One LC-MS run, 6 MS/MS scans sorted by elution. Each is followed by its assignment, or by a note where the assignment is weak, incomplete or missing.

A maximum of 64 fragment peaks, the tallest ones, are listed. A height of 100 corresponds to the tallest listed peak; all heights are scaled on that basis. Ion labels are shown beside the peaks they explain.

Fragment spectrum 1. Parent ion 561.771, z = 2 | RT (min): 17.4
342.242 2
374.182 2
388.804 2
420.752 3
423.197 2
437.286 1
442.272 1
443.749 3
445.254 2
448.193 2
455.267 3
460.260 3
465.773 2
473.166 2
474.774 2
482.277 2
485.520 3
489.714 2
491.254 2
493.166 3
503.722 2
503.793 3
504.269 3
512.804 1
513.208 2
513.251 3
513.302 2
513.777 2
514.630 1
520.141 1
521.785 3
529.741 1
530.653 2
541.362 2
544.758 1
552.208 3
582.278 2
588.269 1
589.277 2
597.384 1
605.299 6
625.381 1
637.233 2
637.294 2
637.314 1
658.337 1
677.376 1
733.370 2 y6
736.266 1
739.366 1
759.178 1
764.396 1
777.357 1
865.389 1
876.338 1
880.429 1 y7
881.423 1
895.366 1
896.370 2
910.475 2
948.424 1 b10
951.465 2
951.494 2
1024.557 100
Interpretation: GAGGFLWGSDR
Conf.: tentative, 55%
Measured neutral mass: 1121.527 Da

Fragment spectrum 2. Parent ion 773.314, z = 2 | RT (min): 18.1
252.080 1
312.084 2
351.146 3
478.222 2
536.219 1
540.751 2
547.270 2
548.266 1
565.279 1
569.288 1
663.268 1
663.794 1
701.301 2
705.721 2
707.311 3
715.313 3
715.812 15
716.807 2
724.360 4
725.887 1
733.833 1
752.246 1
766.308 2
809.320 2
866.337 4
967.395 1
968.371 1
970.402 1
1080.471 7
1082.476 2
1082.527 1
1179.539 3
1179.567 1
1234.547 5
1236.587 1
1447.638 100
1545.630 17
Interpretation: none found
Measured neutral mass: 1544.613 Da

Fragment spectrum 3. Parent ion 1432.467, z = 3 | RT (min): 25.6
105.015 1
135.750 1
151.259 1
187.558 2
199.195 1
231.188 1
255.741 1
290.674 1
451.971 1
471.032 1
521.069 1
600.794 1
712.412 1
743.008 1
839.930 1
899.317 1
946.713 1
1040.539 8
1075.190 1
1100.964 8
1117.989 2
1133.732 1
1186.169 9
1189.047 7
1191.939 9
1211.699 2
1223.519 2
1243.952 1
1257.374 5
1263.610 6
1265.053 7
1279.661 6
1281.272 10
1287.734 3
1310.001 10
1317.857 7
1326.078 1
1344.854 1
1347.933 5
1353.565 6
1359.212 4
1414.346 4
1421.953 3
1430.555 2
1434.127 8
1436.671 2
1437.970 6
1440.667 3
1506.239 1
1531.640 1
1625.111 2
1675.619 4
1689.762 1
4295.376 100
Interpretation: not identified
Measured neutral mass: 4294.379 Da

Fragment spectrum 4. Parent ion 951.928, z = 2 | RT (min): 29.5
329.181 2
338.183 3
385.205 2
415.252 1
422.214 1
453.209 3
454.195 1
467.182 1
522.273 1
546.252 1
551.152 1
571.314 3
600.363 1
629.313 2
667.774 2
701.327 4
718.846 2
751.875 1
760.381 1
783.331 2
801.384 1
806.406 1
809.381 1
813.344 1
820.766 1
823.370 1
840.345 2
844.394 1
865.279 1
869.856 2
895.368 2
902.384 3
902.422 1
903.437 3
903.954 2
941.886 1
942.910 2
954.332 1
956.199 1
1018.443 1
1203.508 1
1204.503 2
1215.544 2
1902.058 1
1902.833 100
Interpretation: no confident match
Measured neutral mass: 1901.841 Da

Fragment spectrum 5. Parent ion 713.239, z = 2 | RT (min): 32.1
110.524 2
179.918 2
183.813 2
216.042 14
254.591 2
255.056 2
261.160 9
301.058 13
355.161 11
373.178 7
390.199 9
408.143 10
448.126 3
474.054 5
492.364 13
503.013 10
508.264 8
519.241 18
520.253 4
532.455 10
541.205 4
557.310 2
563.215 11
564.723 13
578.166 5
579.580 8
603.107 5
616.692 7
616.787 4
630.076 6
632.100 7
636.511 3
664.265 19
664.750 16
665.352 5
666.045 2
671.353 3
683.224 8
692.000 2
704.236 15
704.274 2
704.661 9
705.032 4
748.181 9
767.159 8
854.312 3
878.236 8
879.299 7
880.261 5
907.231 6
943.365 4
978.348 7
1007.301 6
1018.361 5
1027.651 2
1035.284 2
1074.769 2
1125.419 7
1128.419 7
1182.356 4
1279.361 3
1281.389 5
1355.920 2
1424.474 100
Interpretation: unidentified
Measured neutral mass: 1424.463 Da

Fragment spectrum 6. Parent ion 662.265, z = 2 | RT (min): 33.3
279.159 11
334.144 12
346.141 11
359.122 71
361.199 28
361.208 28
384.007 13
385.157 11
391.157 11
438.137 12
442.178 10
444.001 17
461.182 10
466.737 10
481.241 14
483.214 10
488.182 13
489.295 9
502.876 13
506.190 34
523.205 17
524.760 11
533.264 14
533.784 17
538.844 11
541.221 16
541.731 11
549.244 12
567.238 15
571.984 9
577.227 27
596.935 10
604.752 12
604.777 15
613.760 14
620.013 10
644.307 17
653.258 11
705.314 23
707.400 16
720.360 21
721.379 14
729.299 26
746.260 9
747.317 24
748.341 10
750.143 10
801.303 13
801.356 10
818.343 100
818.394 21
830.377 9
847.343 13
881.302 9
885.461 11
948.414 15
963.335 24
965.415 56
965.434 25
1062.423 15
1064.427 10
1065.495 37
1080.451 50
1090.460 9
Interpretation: unidentified
Measured neutral mass: 1322.515 Da

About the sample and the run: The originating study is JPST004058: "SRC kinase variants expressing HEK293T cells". The sample material stems from Homo sapiens. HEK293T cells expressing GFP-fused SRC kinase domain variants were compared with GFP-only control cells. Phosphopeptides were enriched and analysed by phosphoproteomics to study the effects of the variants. Recorded for this sample: strain: HEK293T; material: cell lysate; extract: TiO2 phosphopeptide enrichment. The enzyme used for digestion was trypsin.